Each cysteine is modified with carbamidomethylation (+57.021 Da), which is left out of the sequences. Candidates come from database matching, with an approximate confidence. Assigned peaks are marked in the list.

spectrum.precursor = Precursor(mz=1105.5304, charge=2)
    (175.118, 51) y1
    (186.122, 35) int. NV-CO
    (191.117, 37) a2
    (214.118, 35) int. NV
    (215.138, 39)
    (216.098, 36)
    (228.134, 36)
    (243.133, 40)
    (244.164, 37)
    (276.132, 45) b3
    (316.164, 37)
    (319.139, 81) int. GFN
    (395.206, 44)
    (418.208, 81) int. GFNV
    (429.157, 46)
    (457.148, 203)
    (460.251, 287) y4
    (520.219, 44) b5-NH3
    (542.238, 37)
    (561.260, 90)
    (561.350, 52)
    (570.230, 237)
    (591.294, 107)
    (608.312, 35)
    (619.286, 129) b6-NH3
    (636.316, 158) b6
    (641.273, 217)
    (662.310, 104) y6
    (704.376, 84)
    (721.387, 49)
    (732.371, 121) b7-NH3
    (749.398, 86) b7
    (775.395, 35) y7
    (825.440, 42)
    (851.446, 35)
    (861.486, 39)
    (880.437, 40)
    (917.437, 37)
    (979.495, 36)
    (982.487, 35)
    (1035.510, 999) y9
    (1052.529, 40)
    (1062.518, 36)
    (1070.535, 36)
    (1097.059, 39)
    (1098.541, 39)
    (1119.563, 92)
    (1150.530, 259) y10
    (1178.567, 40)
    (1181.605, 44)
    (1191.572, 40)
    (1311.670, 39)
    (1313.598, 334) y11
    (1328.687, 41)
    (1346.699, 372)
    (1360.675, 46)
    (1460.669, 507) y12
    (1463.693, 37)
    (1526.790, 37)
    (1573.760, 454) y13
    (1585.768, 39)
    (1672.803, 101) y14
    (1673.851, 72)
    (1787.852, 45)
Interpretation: AFGFNVLFYDPYLSDGVER selected as M+1 (prob. 0.90)
Theoretical neutral mass: 2208.0528 Da
Intensity explained: 58%
Backbone bonds with an ion: 11 of 18
Protein: C-terminal-binding protein 1 (CTBP1, Q13363)
Organism: Homo sapiens

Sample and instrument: Sample organism: Homo sapiens. The study asks how much of the proteome change seen in cell-cycle-arrested human NB4 myeloid leukemia cells reflects arrest-specific stress rather than normal cell cycle regulation. Cells were arrested in G0/G1 by serum starvation, in S phase by hydroxyurea or in G2 by the CDK1 inhibitor RO-3306, in triplicate. Label-free proteomes were compared with each other and with an earlier elutriation dataset. Sample details: strain: NB4; material: cells; medium: RPMI-1640; method: label-free nanoLC-MS/MS, Q Exactive, Top10 HCD. The protein sample was treated with trypsin for digestion. Peptide fragmentation: HCD.